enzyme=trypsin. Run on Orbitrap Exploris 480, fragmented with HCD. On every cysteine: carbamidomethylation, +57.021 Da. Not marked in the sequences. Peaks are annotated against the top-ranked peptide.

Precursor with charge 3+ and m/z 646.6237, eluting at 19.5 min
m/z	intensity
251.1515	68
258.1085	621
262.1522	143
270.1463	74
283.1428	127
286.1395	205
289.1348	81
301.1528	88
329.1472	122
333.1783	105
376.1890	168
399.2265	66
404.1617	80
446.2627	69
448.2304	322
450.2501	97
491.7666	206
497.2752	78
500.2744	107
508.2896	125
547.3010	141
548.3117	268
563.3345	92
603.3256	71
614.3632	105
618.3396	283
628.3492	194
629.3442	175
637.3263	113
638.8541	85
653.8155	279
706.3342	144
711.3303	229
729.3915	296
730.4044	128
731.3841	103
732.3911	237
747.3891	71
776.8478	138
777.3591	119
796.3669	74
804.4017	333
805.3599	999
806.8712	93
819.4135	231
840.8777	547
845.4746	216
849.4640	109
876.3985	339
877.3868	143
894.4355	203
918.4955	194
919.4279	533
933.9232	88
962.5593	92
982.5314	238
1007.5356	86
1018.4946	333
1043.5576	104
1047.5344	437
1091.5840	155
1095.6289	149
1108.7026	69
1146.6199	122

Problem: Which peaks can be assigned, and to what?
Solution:
- y2, 262.15
- y3, 448.23
- y4, 547.30
- y5, 618.34
- y6, 747.39
- y7, 804.40
- y8, 919.43
- y9, 1018.49
- y11^2+, 653.82
- y12^2+, 711.33
- y13^2+, 776.85
- y14^2+, 805.36
- y15^2+, 840.88
- y16^2+, 876.40
- y17^2+, 933.92
- b3, 258.11
- b4, 329.15
- a4, 301.15
- internal CK, 289.13
- internal DCK, 404.16

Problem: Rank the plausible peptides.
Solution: ADAAGMDCKVDGEAVWSR (secure)

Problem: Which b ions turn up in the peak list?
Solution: b3 and b4.

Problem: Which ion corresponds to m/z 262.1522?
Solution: The peak at m/z 262.1522 belongs to y2, i.e. the last 2 residues (SR), charge 1+.